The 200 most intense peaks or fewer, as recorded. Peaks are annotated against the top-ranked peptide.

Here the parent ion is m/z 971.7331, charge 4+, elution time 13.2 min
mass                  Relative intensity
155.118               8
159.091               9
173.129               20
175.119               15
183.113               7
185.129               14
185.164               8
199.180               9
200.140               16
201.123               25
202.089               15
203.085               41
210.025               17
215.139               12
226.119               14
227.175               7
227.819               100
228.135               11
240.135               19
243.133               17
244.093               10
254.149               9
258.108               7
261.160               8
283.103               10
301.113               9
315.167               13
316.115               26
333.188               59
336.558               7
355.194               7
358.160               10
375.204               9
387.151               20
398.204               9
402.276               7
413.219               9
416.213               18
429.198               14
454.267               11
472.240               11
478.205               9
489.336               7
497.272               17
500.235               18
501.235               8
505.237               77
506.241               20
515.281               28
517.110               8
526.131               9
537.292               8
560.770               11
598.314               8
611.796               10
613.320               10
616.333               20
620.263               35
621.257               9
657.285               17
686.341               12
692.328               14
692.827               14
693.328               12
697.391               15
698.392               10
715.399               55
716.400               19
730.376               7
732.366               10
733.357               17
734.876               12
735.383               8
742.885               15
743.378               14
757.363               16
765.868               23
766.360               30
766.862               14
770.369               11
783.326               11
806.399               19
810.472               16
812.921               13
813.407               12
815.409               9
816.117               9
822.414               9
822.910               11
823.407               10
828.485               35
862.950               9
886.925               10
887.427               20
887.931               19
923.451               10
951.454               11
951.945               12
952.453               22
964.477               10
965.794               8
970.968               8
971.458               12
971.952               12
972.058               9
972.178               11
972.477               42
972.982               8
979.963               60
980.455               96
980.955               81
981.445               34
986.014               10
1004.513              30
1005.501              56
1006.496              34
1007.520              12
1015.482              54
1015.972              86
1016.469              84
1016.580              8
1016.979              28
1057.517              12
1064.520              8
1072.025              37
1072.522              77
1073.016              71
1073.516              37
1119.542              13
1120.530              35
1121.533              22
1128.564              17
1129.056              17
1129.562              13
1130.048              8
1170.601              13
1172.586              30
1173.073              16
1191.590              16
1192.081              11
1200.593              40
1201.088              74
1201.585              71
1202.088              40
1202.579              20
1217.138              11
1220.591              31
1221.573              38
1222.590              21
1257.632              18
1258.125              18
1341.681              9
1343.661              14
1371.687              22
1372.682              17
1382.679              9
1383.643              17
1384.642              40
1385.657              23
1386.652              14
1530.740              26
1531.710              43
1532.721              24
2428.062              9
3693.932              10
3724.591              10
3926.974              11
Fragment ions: 173.129 [internal TV-CO], 175.119 [y1], 183.113 [internal TV-H2O], 185.129 [internal LA], 199.180 [internal LL-CO], 200.140 [internal KA], 201.123 [internal TV], 215.139 [internal IE-CO], 226.119 [b2-H2O], 227.175 [internal LL], 228.135 [internal NL], 243.133 [internal IE], 244.093 [internal DQ], 258.108 [internal AGE], 261.160 [internal IF], 301.113 [internal DQG], 315.167 [b3], 316.115 [internal GEE], 333.188 [y3], 358.160 [internal IED], 387.151 [internal AGEE], 398.204 [b4-H2O], 416.213 [b4], 429.198 [internal GEEI], 497.272 [b5-H2O], 505.237 [y5], 506.241 [y5 isotope], 515.281 [b5], 598.314 [b6-H2O], 616.333 [b6], 620.263 [y6], 686.341 [b13^2], 692.328 [y13^2], 692.827 [y13^2 isotope], 693.328 [y13^2 2nd isotope], 697.391 [b7-H2O], 698.392 [b7-H2O isotope], 715.399 [b7], 716.400 [b7 isotope], 733.357 [y7], 742.885 [b14^2], 757.363 [y14-NH3^2], 765.868 [y14^2], 806.399 [b16-NH3^2], 810.472 [b8-H2O], 813.407 [y15-H2O^2], 822.414 [y15^2], 822.910 [y15^2 isotope], 823.407 [y15^2 2nd isotope], 828.485 [b8], 862.950 [b17-NH3^2], 886.925 [y16^2], 887.427 [y16^2 isotope], 887.931 [y16^2 2nd isotope], 951.454 [y17^2], 979.963 [y18^2], 1005.501 [y10], 1006.496 [y10 isotope], 1015.482 [y19^2], 1072.025 [y20^2], 1072.522 [y20^2 isotope], 1073.016 [y20^2 2nd isotope], 1073.516 [y20^2 3rd isotope], 1119.542 [y11], 1128.564 [y21^2], 1129.056 [y21^2 isotope], 1129.562 [y21^2 2nd isotope], 1191.590 [y23-H2O^2], 1200.593 [b11], 1220.591 [y12], 1257.632 [b12], 1371.687 [b13], 1372.682 [b13 isotope], 1383.643 [y13], 1530.740 [y14]
Match: DKATVTVIEDQGNLGSLLAGEEIFYTNGSKLN[Deamidated]GDTGR (98%)
Modified residues: deamidation on N32 | Molecular formula: C166H267N45O62 | Monoisotopic mass: 3882.9123 Da | Precursor mass error: -2.3 ppm | Explained intensity: 47% | Bond coverage: 27 of 36 | Protein match: Major outer membrane protein (cmp, J9PEU1) | Species: Campylobacter jejuni | Neutral mass: 3882.903 Da | Residues whose order the peaks leave open: D1-A3, E9-Q11, G15-S16, G28-K30, G33-D34, T35-G36

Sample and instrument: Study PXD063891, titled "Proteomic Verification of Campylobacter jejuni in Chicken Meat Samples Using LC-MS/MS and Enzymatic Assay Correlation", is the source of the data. The sample material stems from Campylobacter jejuni. The sample: material: bacterial colonies isolated from retail chicken meat; medium: selective agar, microaerobic, 37 °C; extract: whole-cell lysate, in-gel trypsin digest. Proteins were digested with trypsin. Instrument | Orbitrap Exploris 240.